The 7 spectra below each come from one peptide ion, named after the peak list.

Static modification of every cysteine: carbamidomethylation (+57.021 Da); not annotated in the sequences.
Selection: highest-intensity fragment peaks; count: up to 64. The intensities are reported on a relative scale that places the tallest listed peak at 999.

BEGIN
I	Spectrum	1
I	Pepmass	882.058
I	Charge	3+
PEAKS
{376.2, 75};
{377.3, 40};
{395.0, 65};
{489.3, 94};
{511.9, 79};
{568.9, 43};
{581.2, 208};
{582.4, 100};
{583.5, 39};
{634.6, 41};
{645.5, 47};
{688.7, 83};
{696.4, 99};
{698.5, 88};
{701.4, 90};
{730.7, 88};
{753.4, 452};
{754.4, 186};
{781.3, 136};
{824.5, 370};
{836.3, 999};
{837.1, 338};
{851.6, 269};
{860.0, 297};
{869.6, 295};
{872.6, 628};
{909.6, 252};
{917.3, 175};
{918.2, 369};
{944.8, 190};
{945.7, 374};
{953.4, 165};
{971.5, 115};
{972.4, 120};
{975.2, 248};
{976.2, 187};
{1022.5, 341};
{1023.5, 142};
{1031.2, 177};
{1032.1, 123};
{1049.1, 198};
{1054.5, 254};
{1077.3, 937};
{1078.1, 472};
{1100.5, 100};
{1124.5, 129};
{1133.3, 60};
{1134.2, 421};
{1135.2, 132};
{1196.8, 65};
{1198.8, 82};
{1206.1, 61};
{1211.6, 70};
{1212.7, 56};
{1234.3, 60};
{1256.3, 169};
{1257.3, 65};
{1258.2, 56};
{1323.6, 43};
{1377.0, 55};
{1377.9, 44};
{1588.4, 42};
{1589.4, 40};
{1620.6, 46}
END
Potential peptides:
1. MDELGM(ox)DYPLHLGVTEAGDGEYGR with an M+3 precursor - 98%
Labelled peaks: 376.2 [b3]; 489.3 [b4]; 581.2 [y5]; 582.4 [y5 isotope]; 696.4 [y6]; 730.7 [y14++]; 753.4 [y7]; 754.4 [y7 isotope]; 824.5 [y8]; 836.3 [y16++]; 909.6 [b16++]; 917.3 [y17++]; 944.8 [b17++]; 953.4 [y9]; 971.5 [b8]; 975.2 [y18++]; 1031.2 [b19++]; 1054.5 [y10]; 1077.3 [y20++]; 1196.8 [b22-H2O++]; 1234.3 [b23++]; 1323.6 [y13]

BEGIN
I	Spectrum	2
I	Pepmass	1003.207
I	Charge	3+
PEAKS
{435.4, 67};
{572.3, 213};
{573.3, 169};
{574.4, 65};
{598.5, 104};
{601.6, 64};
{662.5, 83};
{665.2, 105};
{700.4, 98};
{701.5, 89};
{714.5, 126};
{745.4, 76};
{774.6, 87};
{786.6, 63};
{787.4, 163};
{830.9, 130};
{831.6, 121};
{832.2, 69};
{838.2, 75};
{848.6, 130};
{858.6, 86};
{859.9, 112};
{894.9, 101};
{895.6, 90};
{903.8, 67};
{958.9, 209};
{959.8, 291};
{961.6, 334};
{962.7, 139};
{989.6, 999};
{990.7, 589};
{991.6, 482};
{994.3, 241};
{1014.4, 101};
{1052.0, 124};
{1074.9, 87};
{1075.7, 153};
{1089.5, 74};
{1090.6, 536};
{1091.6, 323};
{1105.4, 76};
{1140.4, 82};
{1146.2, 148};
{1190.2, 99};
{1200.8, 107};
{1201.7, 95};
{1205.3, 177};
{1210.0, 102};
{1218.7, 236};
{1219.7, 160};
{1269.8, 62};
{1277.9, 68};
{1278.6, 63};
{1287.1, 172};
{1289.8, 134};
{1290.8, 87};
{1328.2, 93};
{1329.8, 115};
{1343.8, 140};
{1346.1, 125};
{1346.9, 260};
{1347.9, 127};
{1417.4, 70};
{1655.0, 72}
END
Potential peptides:
1. IANHLLWLGPFLADVGAQTPFFYIFR with an M+1 precursor - 90%
Labelled peaks: 435.4 [y3]; 598.5 [y4]; 662.5 [b6]; 745.4 [y5]; 830.9 [b15++]; 848.6 [b7]; 859.9 [b16++]; 894.9 [b17++]; 903.8 [y23+++]; 961.6 [b8]; 962.7 [b8 isotope]; 989.6 [y7]; 990.7 [y7 isotope]; 1090.6 [y8]; 1091.6 [y8 isotope]; 1200.8 [y9-H2O]; 1205.3 [b22++]; 1218.7 [y9]; 1219.7 [y9 isotope]; 1287.1 [b23++]; 1289.8 [y10]; 1290.8 [y10 isotope]; 1329.8 [y11-NH3]; 1346.9 [y11]; 1347.9 [y11 isotope]

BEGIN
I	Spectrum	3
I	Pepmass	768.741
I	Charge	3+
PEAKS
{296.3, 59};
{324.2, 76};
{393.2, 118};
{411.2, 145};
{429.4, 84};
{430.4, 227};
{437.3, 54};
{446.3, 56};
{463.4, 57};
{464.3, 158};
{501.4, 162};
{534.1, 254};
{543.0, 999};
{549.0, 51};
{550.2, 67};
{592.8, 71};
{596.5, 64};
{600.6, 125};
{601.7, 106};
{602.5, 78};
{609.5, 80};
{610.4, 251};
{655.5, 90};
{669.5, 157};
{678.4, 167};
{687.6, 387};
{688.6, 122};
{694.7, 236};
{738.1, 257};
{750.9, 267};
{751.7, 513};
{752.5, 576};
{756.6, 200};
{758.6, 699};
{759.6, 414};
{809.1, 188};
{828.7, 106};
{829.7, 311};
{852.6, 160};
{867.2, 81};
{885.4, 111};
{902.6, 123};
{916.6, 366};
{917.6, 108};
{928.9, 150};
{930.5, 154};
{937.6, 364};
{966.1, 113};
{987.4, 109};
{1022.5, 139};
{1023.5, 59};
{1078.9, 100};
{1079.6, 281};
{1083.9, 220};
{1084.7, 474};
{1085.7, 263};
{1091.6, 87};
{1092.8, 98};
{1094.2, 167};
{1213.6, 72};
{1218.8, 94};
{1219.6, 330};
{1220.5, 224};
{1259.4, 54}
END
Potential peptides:
1. LLAGEEGIFCEPASAASVAGLLK with an M+1 precursor - 90%
Labelled peaks: 430.4 [y4]; 501.4 [y5]; 543.0 [y12++]; 600.6 [y6]; 610.4 [b11++]; 669.5 [y7-H2O]; 687.6 [y7 or y14++]; 694.7 [b13++]; 738.1 [b14++]; 758.6 [y8]; 759.6 [y8 isotope]; 829.7 [y9]; 852.6 [b17++]; 916.6 [y10]; 917.6 [y10 isotope]; 930.5 [b9]; 937.6 [b19++]; 966.1 [b20++ or y19-H2O++]; 1022.5 [b21++]; 1084.7 [y12]; 1085.7 [y12 isotope]; 1213.6 [y13]; 1219.6 [b11]; 1220.5 [b11 isotope]

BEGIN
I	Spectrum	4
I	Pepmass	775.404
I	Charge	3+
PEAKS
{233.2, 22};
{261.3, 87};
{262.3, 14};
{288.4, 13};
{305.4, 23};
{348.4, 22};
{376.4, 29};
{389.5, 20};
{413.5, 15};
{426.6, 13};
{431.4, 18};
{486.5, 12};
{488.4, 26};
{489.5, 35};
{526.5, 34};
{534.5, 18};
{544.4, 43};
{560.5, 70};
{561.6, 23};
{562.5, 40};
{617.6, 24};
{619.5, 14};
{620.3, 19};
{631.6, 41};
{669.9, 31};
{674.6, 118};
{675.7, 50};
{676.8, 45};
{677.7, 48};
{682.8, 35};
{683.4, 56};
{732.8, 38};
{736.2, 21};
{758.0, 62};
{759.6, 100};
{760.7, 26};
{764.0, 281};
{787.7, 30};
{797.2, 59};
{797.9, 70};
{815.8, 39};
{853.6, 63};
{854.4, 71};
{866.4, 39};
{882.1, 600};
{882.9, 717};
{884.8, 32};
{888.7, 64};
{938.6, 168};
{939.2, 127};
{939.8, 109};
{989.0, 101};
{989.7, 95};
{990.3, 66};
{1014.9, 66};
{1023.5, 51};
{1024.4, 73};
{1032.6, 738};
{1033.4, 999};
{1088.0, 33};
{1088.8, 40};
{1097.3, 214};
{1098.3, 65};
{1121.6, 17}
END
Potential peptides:
1. MESTLGLEIIEVVEQAAIASAK and a sodium ion in place of a proton (+21.982 Da), position not fixed by the fragments - 90%
Labelled peaks: 233.2 [a2]; 261.3 [b2]; 305.4 [y3]; 348.4 [b3]; 376.4 [y4]; 489.5 [y5]; 560.5 [y6]; 561.6 [y6 isotope]; 562.5 [b5]; 631.6 [y7]; 759.6 [y8]; 760.7 [y8 isotope]; 797.2 [y15++]; 853.6 [y16++]; 882.1 [y17++]; 882.9 [b16++]; 888.7 [y9]; 938.6 [y18++]; 989.0 [y19++]; 1032.6 [y20++]; 1097.3 [y21++]

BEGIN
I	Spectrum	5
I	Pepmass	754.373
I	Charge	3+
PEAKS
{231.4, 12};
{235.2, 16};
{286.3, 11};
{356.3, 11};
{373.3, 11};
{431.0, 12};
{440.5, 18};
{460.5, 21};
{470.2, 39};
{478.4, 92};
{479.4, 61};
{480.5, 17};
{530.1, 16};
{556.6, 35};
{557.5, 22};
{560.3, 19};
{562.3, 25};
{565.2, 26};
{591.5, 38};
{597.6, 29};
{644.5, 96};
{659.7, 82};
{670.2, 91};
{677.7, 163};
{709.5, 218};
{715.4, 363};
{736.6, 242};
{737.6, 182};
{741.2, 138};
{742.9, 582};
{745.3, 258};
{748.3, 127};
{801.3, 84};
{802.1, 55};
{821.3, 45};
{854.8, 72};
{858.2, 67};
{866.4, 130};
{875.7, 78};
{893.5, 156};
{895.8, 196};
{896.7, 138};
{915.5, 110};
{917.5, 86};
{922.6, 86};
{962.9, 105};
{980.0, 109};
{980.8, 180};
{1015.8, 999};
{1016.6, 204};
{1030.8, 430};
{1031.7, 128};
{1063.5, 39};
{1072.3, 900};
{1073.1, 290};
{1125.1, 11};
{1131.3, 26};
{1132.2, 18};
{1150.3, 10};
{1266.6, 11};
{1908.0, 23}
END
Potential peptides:
1. SLTDLEQWREESCRPAALV with an M+1 precursor - 99%
Labelled peaks: 373.3 [y4]; 470.2 [y5]; 556.6 [b9-H2O++]; 565.2 [b9++]; 597.6 [b14+++]; 644.5 [y11++]; 677.7 [b17+++]; 715.4 [b18+++]; 748.3 [precursor-H2O+++]; 801.3 [y13++]; 866.4 [y14++]; 895.8 [b14++]; 922.6 [y15++]; 980.0 [b16++ or y16++]; 1015.8 [b17++]; 1030.8 [y17++]; 1072.3 [b18++]; 1131.3 [y10]; 1132.2 [y10 isotope]

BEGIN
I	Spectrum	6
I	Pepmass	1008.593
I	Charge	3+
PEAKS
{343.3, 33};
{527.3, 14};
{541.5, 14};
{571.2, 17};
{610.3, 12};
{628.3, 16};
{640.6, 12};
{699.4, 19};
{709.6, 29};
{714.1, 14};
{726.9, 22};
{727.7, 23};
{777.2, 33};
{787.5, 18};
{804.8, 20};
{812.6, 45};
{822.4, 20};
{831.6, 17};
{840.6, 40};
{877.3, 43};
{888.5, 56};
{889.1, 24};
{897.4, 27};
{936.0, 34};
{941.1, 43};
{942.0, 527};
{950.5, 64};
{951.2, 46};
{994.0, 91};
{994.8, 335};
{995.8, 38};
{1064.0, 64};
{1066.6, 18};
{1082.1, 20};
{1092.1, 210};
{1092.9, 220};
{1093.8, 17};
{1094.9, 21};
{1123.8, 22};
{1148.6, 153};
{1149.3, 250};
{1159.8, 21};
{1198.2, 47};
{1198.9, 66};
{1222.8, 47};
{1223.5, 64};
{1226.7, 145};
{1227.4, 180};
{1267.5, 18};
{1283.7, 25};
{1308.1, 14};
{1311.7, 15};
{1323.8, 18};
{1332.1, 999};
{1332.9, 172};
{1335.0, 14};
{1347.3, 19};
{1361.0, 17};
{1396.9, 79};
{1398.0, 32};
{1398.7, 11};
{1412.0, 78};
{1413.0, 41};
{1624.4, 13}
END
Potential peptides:
1. VTCPLGVLGIIFEARPEALIQITSLAIK with an M+1 precursor - 85%
Labelled peaks: 343.3 [b3-H2O]; 726.9 [b14-H2O++]; 777.2 [y14++]; 822.4 [b8-H2O]; 840.6 [b8]; 877.3 [y16++]; 888.5 [y25+++]; 897.4 [b9]; 950.5 [y17++]; 1064.0 [y19++]; 1092.1 [y20++]; 1123.8 [b11]; 1148.6 [y21++]; 1198.2 [y22++]; 1226.7 [y23++]; 1283.7 [y24++]; 1332.1 [y25++]; 1396.9 [y13]; 1398.0 [y13 isotope]; 1412.0 [y26++]

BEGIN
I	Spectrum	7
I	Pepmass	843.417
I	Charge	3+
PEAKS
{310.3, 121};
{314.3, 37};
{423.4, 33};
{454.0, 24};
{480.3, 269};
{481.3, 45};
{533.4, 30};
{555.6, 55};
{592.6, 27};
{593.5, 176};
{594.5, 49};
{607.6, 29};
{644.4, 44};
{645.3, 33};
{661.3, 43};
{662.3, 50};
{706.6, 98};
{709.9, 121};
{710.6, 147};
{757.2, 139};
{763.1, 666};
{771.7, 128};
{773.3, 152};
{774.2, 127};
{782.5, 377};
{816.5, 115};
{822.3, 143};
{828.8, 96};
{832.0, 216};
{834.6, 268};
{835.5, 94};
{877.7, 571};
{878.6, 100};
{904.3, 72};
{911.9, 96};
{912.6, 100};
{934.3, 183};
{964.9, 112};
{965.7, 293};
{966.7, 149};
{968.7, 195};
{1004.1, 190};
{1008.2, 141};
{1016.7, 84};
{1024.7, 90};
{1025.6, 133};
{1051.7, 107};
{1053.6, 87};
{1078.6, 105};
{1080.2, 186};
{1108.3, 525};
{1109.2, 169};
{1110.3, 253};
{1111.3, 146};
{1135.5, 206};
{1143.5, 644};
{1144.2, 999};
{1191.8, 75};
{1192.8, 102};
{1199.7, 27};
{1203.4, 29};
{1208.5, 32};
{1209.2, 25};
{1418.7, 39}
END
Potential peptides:
1. LEAGGSM(ox)LPDTPENLMQIIGIYK with a sodium ion in place of a proton (+21.982 Da) (unlocalised) - 90%
Labelled peaks: 310.3 [y2]; 314.3 [b3]; 423.4 [y3]; 480.3 [y4]; 481.3 [y4 isotope]; 593.5 [y5]; 594.5 [y5 isotope]; 644.4 [b7-H2O]; 662.3 [b7]; 706.6 [y6]; 709.9 [y12++]; 782.5 [b15++]; 816.5 [y7-H2O]; 834.6 [y7]; 835.5 [y7 isotope]; 877.7 [y15++]; 911.9 [b17++]; 934.3 [y16++]; 965.7 [y8]; 966.7 [y8 isotope]; 968.7 [b18++]; 1053.6 [b20++]; 1078.6 [y9]; 1108.3 [y20++]; 1110.3 [b21++]; 1143.5 [y21++]; 1191.8 [b22++]; 1192.8 [y10]; 1208.5 [y22++]; 1418.7 [y12]

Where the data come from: Species listed for the study: Synechococcus sp. and Picosynechococcus sp. PCC 7002. APEX2 proximity labelling was used to map the thylakoid lumen proteome of the cyanobacterium Synechococcus sp. PCC 7002. Biotinylated proteins from cells expressing lumen-targeted PsbU-APEX2 were compared with those from cells expressing cytoplasmic GFP-APEX2 (two independent samples each) by label-free proteomics. Digestion enzyme: trypsin. Measurements were performed with Q Exactive HF-X as the instrument. The fragment scans are low resolution (about ±0.5 m/z).